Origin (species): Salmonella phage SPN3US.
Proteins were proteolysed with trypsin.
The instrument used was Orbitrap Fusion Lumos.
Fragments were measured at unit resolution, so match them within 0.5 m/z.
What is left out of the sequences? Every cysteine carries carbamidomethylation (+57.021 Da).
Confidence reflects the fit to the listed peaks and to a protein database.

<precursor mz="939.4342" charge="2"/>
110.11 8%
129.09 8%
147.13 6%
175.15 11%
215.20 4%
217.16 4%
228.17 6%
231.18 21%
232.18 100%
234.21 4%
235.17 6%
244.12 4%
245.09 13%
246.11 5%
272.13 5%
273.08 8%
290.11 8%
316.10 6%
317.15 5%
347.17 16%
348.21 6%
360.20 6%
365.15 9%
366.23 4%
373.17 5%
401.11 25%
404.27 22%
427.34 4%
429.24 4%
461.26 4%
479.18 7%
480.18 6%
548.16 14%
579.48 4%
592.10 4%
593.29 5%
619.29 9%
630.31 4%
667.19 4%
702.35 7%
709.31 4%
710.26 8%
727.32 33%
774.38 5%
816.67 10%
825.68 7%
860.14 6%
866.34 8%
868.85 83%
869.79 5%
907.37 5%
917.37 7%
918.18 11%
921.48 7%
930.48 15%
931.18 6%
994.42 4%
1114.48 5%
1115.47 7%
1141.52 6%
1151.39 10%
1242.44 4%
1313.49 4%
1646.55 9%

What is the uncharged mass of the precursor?
Evaluating 2 × (m/z − 1.00728) gives 1876.854 Da.

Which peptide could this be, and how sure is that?
(+26)-DMQFATFQRPPEGDGR
How sure: 90%
Also possible: none found

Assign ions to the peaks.
175.15 [y1], 215.20 [y2-NH3], 232.18 [y2], 245.09 [a2], 273.08 [b2], 347.17 [y3], 373.17 [a3], 401.11 [b3], 404.27 [y4], 548.16 [b4], 619.29 [b5], 630.31 [y6], 702.35 [b6-H2O], 709.31 [y7-H2O], 710.26 [y7-NH3], 727.32 [y7], 866.34 [y8-NH3], 868.85 [y15 2+], 930.48 [precursor-H2O 2+], 994.42 [y9-NH3], 1141.52 [y10-NH3], 1151.39 [b9], 1646.55 [b14]

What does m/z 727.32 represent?
The signal at m/z 727.32 corresponds to y7, namely the last 7 residues (PPEGDGR), charge 1+.

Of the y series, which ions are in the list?
y1, y2, y3, y4, y6, y7 and y15.